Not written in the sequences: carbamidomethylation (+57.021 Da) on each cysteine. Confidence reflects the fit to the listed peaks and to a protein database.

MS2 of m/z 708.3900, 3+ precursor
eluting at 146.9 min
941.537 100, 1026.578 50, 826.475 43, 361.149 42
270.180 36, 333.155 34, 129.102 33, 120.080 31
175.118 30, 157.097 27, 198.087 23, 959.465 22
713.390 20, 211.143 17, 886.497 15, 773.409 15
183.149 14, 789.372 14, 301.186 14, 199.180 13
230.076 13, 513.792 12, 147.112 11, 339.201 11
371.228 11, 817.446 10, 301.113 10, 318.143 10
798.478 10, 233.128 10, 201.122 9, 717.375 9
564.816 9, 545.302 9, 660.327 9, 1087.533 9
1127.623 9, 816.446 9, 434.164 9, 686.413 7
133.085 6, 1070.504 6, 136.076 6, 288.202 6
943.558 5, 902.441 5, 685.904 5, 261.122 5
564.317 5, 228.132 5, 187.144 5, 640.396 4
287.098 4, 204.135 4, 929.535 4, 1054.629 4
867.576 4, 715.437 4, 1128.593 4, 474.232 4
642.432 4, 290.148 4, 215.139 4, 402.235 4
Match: (+43.01)-RLETVALPLQGLEDLAADR [strong]
Chemical formula: C91H155N27O31
Calculated monoisotopic mass: 2122.1382 Da
Precursor error: +4.7 ppm
Explained intensity: 17%
Protein's organism: Homo sapiens
Order not shown by the fragments: R1-A6, P8-L9, Q10-L12, L15-A17
Ion assignments: y1 at 175.118, y2 at 290.148, y5 at 545.302, y6 at 660.327, b6 at 713.390, y7 at 789.372, a7 at 798.478, b7 at 826.475, y10-NH3 at 1070.504, y10 at 1087.533

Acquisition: Sample: Homo sapiens. Experimental condition: run type: fraction series; strain: HEK293; material: cells; dose: 1 mg peptide; fraction: 01. Peptides were produced with trypsin as the protease. Fragmentation technique: HCD.